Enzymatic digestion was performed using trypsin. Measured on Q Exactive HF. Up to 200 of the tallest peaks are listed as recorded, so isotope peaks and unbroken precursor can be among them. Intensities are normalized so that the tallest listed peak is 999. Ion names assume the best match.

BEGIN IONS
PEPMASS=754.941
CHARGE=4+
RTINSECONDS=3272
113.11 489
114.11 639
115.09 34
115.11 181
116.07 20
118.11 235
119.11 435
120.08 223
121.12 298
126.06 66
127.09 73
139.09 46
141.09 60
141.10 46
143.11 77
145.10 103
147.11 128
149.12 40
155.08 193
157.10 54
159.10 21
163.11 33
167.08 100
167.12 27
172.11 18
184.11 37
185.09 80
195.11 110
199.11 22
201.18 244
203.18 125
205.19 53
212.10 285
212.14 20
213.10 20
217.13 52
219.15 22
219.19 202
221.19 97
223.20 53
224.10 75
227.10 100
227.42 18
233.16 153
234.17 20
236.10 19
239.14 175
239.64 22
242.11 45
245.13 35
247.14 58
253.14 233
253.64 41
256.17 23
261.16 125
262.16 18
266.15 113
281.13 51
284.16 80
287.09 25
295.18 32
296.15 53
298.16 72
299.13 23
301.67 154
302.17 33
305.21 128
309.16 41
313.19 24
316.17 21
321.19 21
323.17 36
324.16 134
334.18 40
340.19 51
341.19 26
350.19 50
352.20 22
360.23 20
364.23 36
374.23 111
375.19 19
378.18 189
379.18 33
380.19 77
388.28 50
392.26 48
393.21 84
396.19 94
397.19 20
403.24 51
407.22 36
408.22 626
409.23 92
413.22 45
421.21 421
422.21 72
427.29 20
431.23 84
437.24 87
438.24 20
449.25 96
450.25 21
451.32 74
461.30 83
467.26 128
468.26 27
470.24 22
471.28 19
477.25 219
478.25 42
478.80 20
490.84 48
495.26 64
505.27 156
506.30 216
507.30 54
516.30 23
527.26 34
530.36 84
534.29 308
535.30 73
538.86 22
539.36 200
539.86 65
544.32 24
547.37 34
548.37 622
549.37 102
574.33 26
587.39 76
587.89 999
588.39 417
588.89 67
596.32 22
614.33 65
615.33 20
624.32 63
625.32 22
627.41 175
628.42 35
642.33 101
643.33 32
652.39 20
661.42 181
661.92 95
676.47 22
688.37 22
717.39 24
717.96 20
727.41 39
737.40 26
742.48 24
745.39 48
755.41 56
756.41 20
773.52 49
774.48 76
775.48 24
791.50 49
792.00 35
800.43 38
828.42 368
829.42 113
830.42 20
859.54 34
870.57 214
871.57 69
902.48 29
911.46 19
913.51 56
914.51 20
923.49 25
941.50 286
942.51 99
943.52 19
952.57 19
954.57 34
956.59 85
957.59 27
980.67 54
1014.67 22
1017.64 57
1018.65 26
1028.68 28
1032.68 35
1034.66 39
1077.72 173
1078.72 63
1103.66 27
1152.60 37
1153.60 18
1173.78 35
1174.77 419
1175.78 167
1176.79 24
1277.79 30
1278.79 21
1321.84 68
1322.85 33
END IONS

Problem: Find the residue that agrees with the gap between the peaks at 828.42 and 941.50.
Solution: The distance between the peaks is 113.08, which fits the residue mass of leucine or isoleucine (L/I), 113.08.

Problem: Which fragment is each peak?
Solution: y1 = 451.32, y2 = 548.37, y3 = 980.67, y3++ = 490.84, y4 = 1077.72, y4++ = 539.36, y5 = 1174.77, y5++ = 587.89, y5+++ = 392.26, y6 = 1321.84, y6++ = 661.42, y7++ = 717.96, y8++ = 791.50, b1 = 408.22, b2 = 505.27, b5 = 828.42, b6 = 941.50, b9 = 1152.60, y2-H2O = 530.36, y12-H2O++ = 952.57, b6-H2O = 923.49, a3 = 574.33, a5 = 800.43, a6 = 913.51, internal PGG = 212.10, internal GPS-H2O = 224.10, internal GPS = 242.11, internal PSV-H2O = 266.15, internal PSV = 284.16, internal GGPS = 299.13, internal PGGP = 309.16, internal SVF-H2O = 316.17, internal PPE = 324.16, internal SVF = 334.18, internal PEL = 340.19, internal VFI = 360.23, internal PGGPS = 396.19, internal PPPE = 421.21, internal PSVF = 431.23, internal PPEL = 437.24, internal PGGPSV = 495.26, internal PPPEL = 534.29, internal PPK(+304.21) = 627.41, internal FPPK(+304.21) = 774.48, tag ion = 305.21, reporter = 113.11, reporter = 114.11, reporter = 115.11, reporter = 118.11, reporter = 119.11, reporter = 121.12, internal PGG M+1 = 213.10, internal PGGPS M+1 = 397.19, internal PPPE M+1 = 422.21, internal PPEL M+1 = 438.24, internal PPPEL M+1 = 535.30, y4++ M+1 = 539.86, y2 M+1 = 549.37, y5++ M+1 = 588.39, y5++ M+2 = 588.89, internal PPK(+304.21) M+1 = 628.42, y6++ M+1 = 661.92, internal FPPK(+304.21) M+1 = 775.48, y8++ M+1 = 792.00, b5 M+1 = 829.42, b5 M+2 = 830.42, a6 M+1 = 914.51, b6 M+1 = 942.51, b6 M+2 = 943.52, y4 M+1 = 1078.72, b9 M+1 = 1153.60, y5 M+1 = 1175.78, y6 M+1 = 1322.85

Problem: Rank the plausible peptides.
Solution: (+304.21)-CPPPELPGGPSVFIFPPK(+304.21)PK(+304.21) (99%)